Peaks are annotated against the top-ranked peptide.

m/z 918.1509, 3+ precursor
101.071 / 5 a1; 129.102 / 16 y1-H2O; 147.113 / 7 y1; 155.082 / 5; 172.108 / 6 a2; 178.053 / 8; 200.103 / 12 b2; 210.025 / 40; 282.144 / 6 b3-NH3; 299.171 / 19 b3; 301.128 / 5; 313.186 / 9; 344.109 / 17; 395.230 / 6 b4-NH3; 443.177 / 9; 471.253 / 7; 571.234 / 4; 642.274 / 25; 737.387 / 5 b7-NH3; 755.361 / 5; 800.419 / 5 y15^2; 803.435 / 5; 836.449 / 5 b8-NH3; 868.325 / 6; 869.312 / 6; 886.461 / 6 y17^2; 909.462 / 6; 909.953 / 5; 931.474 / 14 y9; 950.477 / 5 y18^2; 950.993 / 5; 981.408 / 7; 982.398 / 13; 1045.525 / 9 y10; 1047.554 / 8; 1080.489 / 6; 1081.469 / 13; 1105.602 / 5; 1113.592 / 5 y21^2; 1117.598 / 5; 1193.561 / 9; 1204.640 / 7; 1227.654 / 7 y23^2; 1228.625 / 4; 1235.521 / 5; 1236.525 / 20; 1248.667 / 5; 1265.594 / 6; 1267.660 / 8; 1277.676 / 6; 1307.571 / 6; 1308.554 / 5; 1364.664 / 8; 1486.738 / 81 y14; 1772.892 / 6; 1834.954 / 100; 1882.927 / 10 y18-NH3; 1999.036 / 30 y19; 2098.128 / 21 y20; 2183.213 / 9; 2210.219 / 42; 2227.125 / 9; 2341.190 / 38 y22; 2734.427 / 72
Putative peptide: QAVLDQVVQTALPESKNPDEVSSAVK
ID confidence: confident, 99%
Mods: none; Molecular formula: C118H198N32O43; Mass error: +0.7 ppm; Matched intensity: 37%; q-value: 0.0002; Protein: Clathrin heavy chain (ACA1_167070, L8H0U7); Protein positions: 967-992; Species: Acanthamoeba castellanii; Neutral mass: 2751.431 Da; Order taken from the database: Q1-A2, T10-A11, P13-K16, P18-V25

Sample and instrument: The sample under study is from Acanthamoeba castellanii str. Neff. The digesting enzyme was trypsin.